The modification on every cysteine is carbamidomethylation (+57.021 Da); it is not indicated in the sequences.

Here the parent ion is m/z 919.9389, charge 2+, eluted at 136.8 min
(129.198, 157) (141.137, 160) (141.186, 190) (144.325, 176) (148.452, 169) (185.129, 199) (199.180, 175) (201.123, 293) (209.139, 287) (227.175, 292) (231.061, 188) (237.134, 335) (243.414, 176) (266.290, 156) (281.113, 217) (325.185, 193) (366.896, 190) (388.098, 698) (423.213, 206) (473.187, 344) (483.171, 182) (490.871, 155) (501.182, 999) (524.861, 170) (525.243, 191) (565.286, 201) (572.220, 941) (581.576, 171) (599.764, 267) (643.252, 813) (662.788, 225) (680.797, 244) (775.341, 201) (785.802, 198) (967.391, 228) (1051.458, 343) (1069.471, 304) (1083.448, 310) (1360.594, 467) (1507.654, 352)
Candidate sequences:
  HVWAADNSTSFSGFLLS	0.90
Formula: C84H119N21O26; Calculated monoisotopic mass: 1837.8635 Da; Measured neutral mass: 1837.863 Da; Order taken from the database: H1-V2, D6-S10, F11-G13, L15-S17
Peaks accounted for: 201.123: y2-H2O | 209.139: a2 | 237.134: b2 | 423.213: b3 | 565.286: b5 | 599.764: b11-H2O++ | 680.797: b13++ | 1051.458: b10-H2O | 1069.471: b10 | 1360.594: b13 | 1507.654: b14

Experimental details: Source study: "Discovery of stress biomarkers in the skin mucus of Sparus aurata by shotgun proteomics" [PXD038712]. organism=Sparus aurata. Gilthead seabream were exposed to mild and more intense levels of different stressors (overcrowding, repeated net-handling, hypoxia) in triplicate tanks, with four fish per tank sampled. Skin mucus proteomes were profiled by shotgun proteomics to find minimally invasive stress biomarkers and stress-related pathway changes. Conditions of this sample: material: skin mucus; treatment: hypoxia. Protein cleavage by trypsin. The data come from Q Exactive.